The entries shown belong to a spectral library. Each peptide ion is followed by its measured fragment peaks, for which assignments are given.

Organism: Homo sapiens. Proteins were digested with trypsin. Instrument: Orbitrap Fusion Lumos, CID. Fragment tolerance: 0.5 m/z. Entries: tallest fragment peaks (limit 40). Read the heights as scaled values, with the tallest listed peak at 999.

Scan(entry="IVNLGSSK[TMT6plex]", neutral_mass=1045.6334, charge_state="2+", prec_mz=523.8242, peakList=[(200.06,51),(213.13,44,"b2"),(228.12,45),(327.19,256,"b3"),(376.18,280,"y1"),(377.15,37,"y1 iso1"),(408.79,167,"y6-18^2+"),(412.23,155,"a4"),(417.77,373,"y6^2+"),(422.10,37),(433.20,43),(440.26,337,"b4"),(441.35,47,"b4 iso1"),(463.26,297,"y2"),(464.15,47,"y2 iso1"),(467.34,40,"y7^2+"),(477.18,66),(480.22,63,"b5-17"),(491.86,42),(493.02,41),(497.31,152,"b5"),(506.07,818),(506.90,59),(515.01,999,"parent-18^2+"),(515.90,39),(550.27,303,"y3"),(551.25,47,"y3 iso1"),(567.30,53,"b6-17"),(584.30,85,"b6"),(589.38,37,"y4-18"),(607.33,816,"y4"),(608.26,134,"y4 iso1"),(647.32,93),(653.34,37,"b7-18"),(654.30,43,"b7-17"),(660.09,63),(671.30,86,"b7"),(720.43,132,"y5"),(834.42,96,"y6"),(835.41,40,"y6 iso1")])
Certainty: 0.99

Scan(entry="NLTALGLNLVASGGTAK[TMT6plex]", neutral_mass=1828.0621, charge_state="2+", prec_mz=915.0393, peakList=[(376.20,439,"y1"),(447.27,297,"y2"),(605.34,430,"y4"),(662.38,746,"y5"),(749.38,976,"y6"),(750.54,271,"y6 iso1"),(820.43,999,"y7"),(859.84,549),(865.03,528),(868.35,410),(869.49,218),(873.14,358),(875.29,271),(876.24,274),(878.85,227),(881.78,659),(882.68,222),(887.63,485),(891.78,337),(897.21,337),(906.14,479,"parent-18^2+"),(976.66,224),(991.65,341),(992.73,229),(1009.52,494,"b10"),(1025.85,216),(1032.49,225,"y9"),(1042.13,260),(1063.73,320),(1074.11,248),(1077.08,225),(1080.65,533,"b11"),(1087.03,219),(1090.61,719),(1146.72,431,"y10"),(1151.71,223),(1167.67,396,"b12"),(1316.75,215,"y12"),(1382.75,260,"b15"),(1453.81,235,"b16")])
Certainty: 0.99

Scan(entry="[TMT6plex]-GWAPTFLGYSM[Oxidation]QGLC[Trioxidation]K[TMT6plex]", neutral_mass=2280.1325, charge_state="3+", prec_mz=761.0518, peakList=[(376.30,348,"y1"),(502.01,210,"b7^2+"),(527.21,782,"y2"),(528.20,257,"y2 iso1"),(530.42,348,"b8^2+"),(544.28,408,"b3"),(611.97,409,"b9^2+ or y8^2+"),(631.63,289),(640.33,270,"y3"),(655.61,396,"b10^2+"),(689.74,999),(697.45,659,"y4"),(698.32,300,"y4 iso1"),(705.84,195),(717.84,390),(718.55,200),(719.80,345,"b11-18^2+"),(720.40,330),(728.13,373),(739.86,412),(741.44,226),(743.35,373),(744.55,197),(749.40,220),(821.27,195,"b13^2+ or y12^2+"),(822.01,720),(825.49,253,"y5"),(869.33,203),(878.14,648,"b14^2+"),(889.43,346,"b6"),(950.08,183),(953.74,290,"b15^2+"),(972.50,222,"y6"),(1002.59,529,"b7"),(1003.56,349,"b7 iso1"),(1015.38,189),(1059.52,508,"y7 or b8"),(1060.57,486),(1222.61,267,"b9 or y8"),(1223.59,234)])
Certainty: 0.90

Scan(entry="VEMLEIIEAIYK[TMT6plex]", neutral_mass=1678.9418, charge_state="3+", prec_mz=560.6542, peakList=[(229.13,31,"b2"),(243.11,24),(244.23,26),(270.05,100,"y2^2+"),(317.53,35),(326.68,62,"y3^2+"),(360.04,24,"b3"),(362.25,39,"y4^2+"),(376.26,530,"y1"),(377.23,31,"y1 iso1"),(427.08,77),(479.33,125,"b8^2+"),(483.24,60,"y6^2+"),(498.51,30),(502.18,26),(514.87,344,"b9^2+"),(524.82,24),(538.47,58),(539.32,999,"y2"),(540.29,209,"y2 iso1"),(542.89,160),(551.63,44),(571.43,500,"b10^2+"),(602.27,75,"b5"),(652.71,455,"b11^2+"),(653.37,148),(661.31,29),(715.33,83,"b6"),(716.19,50,"b6 iso1"),(723.39,31,"y4"),(726.49,62,"y10^2+"),(828.46,39,"b7"),(840.51,26),(913.46,46),(957.48,101,"b8"),(958.33,24,"b8 iso1"),(1028.54,391,"b9"),(1029.52,142,"b9 iso1"),(1141.60,120,"b10"),(1142.64,61,"b10 iso1")])
Certainty: 0.99